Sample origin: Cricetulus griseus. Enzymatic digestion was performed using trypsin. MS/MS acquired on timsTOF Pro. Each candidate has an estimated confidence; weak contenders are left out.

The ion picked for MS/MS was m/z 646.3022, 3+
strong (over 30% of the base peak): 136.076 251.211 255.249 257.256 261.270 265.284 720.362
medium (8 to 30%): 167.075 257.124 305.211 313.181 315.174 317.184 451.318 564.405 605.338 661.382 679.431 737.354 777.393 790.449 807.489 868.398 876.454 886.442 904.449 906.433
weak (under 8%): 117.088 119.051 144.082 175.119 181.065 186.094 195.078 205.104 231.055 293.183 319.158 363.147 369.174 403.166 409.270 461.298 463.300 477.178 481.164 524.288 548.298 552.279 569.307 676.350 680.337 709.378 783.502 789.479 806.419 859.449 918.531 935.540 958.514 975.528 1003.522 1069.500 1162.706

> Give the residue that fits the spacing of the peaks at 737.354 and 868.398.
The interval measures 131.044 and matches methionine (M), residue mass 131.040.

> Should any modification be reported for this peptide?
Yes, the peptide carries a TMTpro tag on the N-terminus and carbamidomethylation on C2.

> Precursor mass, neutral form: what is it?
1935.885 Da, calculated as (m/z − 1.00728) × 3.

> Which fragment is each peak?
{"imm. Y": 136.076, "y1": 175.119, "a2": 524.288, "b2": 552.279, "y5": 676.350, "b3": 680.337, "b4": 737.354, "y6": 777.393, "b5": 868.398, "y7": 906.433, "y8": 1069.500}

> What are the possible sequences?
[+304.2071]-SC[+57.0215]QGMYETMEQLR 99%

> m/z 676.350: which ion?
The peak at m/z 676.350 comes from y5, that is, the last 5 residues (MEQLR), charge 1+.